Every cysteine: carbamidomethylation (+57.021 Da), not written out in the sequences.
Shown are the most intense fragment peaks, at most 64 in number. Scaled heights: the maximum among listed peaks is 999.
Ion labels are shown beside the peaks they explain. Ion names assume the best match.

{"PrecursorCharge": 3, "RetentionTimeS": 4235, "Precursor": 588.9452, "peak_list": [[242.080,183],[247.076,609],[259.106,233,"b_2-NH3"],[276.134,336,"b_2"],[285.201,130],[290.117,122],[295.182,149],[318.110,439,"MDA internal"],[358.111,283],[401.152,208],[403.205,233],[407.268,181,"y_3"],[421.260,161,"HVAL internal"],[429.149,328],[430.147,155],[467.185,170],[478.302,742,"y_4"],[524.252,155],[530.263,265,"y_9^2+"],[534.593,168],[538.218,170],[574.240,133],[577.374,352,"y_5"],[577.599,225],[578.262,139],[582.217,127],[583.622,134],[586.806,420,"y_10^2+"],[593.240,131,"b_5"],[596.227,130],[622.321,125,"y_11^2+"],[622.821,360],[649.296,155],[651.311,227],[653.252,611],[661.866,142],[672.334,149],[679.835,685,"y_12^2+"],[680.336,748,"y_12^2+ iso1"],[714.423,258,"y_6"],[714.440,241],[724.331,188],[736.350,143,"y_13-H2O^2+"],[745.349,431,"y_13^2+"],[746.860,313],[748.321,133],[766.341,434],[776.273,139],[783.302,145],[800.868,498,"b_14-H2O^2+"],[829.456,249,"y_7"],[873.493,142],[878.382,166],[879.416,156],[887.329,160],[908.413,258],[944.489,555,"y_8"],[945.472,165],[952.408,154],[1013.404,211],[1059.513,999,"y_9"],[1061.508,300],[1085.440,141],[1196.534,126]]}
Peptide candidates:
- FQMDALDDDHVALFK, 99%
Molecular formula: C79H117N19O25S; Monoisotopic mass: 1763.8189 Da; Error: -2.9 ppm; From protein: DNA topoisomerase 2 (EDS130_LOCUS23496, A0A814U5H5); Residues: 214-228

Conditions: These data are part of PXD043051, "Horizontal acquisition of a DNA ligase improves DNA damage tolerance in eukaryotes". The sample was sourced from Adineta vaga. Digestion of the proteins employed trypsin. These spectra were measured on timsTOF Pro.